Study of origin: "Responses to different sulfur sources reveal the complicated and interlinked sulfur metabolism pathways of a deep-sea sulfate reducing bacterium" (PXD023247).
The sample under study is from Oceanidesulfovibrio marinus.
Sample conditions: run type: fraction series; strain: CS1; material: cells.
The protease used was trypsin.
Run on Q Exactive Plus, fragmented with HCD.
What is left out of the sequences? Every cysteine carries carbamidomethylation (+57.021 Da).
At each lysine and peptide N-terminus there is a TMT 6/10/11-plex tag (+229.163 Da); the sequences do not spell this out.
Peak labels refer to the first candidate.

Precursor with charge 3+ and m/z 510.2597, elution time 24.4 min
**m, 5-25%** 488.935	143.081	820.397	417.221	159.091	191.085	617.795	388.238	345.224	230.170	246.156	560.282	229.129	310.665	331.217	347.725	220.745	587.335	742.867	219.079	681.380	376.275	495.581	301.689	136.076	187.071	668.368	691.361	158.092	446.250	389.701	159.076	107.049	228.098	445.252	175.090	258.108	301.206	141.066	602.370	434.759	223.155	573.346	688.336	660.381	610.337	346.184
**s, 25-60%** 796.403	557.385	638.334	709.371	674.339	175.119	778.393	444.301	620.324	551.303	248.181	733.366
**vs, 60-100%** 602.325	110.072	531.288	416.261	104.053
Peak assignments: {"104.053": "immonium M", "136.076": "immonium Y", "141.066": "int SA-H2O", "158.092": "y1-NH3", "159.076": "int SA", "175.119": "y1", "187.071": "int AD", "191.085": "int SM-CO", "219.079": "int SM", "229.129": "y2-NH3", "230.170": "tag ion", "246.156": "y2", "258.108": "int ADA", "301.206": "b1", "345.224": "y3", "388.238": "b2", "416.261": "y4", "531.288": "y5", "551.303": "b3", "602.325": "y6", "610.337": "a4", "620.324": "b4-H2O", "638.334": "b4", "681.380": "a5", "691.361": "b5-H2O", "709.371": "b5", "733.366": "y7", "778.393": "b6-H2O", "796.403": "b6", "820.397": "y8"}
Best hit: ASYSASMADAVAR, probability 0.99
Monoisotopic mass: 1527.7554 Da
Share of listed intensity explained: 60%
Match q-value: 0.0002
Source protein: Glycine betaine/L-proline ABC transporter substrate-binding protein ProX (proX, A0A6P1ZF96)
Species: Oceanidesulfovibrio marinus
Measured neutral mass: 1527.757 Da